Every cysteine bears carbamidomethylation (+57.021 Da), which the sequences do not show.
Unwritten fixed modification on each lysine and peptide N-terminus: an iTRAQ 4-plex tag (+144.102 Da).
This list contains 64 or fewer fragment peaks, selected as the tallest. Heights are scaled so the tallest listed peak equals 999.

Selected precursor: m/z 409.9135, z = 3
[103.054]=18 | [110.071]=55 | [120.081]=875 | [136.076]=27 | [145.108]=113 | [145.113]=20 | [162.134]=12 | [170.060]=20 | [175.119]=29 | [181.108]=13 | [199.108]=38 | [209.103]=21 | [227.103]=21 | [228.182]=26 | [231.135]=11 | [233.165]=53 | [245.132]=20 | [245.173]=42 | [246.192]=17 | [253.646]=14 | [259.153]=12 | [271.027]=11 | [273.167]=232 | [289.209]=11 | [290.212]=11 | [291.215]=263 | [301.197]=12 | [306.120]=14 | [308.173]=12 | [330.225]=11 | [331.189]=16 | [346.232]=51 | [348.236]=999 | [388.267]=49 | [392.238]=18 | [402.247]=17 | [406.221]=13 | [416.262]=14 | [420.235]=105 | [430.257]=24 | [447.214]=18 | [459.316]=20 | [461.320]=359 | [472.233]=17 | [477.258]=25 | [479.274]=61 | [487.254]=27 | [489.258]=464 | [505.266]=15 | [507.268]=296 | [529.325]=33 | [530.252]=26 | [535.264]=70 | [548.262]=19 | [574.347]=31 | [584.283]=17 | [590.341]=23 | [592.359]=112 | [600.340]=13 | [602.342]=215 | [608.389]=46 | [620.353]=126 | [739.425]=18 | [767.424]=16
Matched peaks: 348.236 -> y2, 120.081 -> imm(F), 489.258 -> b3-H2O, 461.320 -> y3, 507.268 -> b3, 291.215 -> y1, 273.167 -> b1, 602.342 -> b4-H2O, 620.353 -> b4, 145.108 -> intact tag, 592.359 -> a4, 420.235 -> b2, 479.274 -> a3, 608.389 -> y4, 245.173 -> a1, 392.238 -> a2, 739.425 -> a5, 767.424 -> b5, 330.225 -> y2-H2O
Plausible peptides:
#1 QFSLFLGK, 0.90
Modifications: only the fixed ones | Chemical formula: C54[13C]6H94N12[15N]2O13 | Cleavages seen: 7 of 7 | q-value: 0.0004 | Neutral mass: 1226.719 Da

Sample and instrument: Organism of origin: Mus musculus. The sample: material: sperm; itraq mix: Cmtm4 knockout and wild type. Proteolytic enzyme: trypsin. Note that the instrument was Q Exactive.